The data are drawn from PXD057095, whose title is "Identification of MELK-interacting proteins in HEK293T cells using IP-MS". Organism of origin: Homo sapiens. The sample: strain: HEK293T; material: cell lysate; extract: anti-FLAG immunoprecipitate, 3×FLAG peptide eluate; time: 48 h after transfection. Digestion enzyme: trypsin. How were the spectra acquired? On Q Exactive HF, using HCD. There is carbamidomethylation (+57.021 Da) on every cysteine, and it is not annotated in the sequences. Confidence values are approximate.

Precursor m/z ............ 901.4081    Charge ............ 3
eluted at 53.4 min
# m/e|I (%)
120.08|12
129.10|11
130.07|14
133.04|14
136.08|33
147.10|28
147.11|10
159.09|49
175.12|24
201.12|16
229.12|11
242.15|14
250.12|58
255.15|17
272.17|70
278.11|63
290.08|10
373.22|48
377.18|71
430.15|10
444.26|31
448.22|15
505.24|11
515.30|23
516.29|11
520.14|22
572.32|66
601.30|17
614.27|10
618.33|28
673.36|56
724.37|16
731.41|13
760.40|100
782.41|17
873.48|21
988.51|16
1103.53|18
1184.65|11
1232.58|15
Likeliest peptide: NYVAGLIDYDWCEDDLSTGAATPR
Est. probability: 99%
Molecular formula: C117H172N30O42S
Error: +2.2 ppm
Intensity explained: 86%
Neutral mass: 2701.202 Da
Interpreted peaks:
133.04 → C(cam) immonium
136.08 → Y immonium
159.09 → W immonium
175.12 → y1
201.12 → int(LS)
229.12 → int(ID)
242.15 → int(AGL)
250.12 → a2
255.15 → y2-NH3
272.17 → y2
278.11 → b2
290.08 → int(CE)
373.22 → y3
377.18 → b3
444.26 → y4
448.22 → b4
505.24 → b5
515.30 → y5
520.14 → int(CEDD)
572.32 → y6
601.30 → b6-NH3
618.33 → b6
673.36 → y7
731.41 → b7
760.40 → y8
873.48 → y9
988.51 → y10
1103.53 → y11
1232.58 → y12